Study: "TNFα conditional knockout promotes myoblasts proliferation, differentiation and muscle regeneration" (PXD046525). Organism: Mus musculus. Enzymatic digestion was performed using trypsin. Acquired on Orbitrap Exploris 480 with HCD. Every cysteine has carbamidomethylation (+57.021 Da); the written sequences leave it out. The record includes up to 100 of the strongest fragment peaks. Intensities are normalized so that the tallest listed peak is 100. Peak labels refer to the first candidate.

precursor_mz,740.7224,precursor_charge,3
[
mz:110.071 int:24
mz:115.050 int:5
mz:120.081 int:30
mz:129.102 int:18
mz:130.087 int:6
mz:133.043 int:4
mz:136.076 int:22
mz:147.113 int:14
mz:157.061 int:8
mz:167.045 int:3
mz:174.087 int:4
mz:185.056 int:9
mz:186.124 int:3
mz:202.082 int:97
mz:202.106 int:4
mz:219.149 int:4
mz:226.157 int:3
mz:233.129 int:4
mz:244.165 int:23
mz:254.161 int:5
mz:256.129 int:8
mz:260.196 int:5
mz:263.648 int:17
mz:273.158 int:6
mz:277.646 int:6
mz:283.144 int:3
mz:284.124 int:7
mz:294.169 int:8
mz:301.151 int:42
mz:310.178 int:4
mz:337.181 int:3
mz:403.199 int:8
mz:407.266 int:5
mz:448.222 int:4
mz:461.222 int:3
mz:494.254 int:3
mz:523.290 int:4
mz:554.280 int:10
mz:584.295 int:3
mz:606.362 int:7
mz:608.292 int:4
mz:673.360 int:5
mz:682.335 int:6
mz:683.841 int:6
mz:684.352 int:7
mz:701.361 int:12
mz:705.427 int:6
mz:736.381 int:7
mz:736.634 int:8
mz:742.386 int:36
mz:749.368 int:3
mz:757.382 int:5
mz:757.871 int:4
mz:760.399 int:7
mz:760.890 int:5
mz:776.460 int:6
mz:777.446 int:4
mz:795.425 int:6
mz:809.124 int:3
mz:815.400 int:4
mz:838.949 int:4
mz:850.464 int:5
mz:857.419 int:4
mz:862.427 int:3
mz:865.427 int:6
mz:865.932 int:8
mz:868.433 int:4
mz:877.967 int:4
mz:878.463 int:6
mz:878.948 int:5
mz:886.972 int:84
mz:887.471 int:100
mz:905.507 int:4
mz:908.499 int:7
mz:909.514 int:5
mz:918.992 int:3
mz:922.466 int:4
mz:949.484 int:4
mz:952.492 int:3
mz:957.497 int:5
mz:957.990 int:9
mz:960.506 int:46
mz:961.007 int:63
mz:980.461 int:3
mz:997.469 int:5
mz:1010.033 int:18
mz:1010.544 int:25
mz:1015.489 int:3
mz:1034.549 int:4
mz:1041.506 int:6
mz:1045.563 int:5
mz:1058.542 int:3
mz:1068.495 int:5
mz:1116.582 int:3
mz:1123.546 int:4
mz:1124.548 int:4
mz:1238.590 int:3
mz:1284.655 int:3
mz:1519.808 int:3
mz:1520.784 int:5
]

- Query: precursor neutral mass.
  It comes to 2219.145 Da, via (m/z − 1.00728) × 3.

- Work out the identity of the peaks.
  147.11 (y1 +K), 260.20 (y2 +L), 407.27 (y3 +F), 606.36 (y5 +AQ), 705.43 (y6 +V), 776.46 (y7 +A), 905.51 (y8 +E), 1034.55 (y9 +E), 760.40 (y13²⁺), 886.97 (y15²⁺ +PR), 960.51 (y16²⁺ +F), 1010.03 (y17²⁺ +V), 202.08 (b2 +SN), 301.15 (b3 +V), 448.22 (b4 +F), 701.36 (b6 +PR), 1058.54 (b9 +PPY), 129.10 (y1-H2O), 130.09 (y1-NH3), 877.97 (y15-H2O²⁺), 185.06 (b2-NH3), 283.14 (b3-H2O), 284.12 (b3-NH3), 684.35 (b6-NH3), 878.46 (b8-NH3), 1041.51 (b9-NH3), 749.37 (b13-H2O²⁺), 174.09 (a2), 273.16 (a3), 254.16 (int(PR)), 120.08 (imm. F), 136.08 (imm. Y), 887.47 (y15²⁺ M+1), 961.01 (y16²⁺ M+1)

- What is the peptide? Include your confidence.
  1) SNVFPRPPYQEEAVAQFLK	confident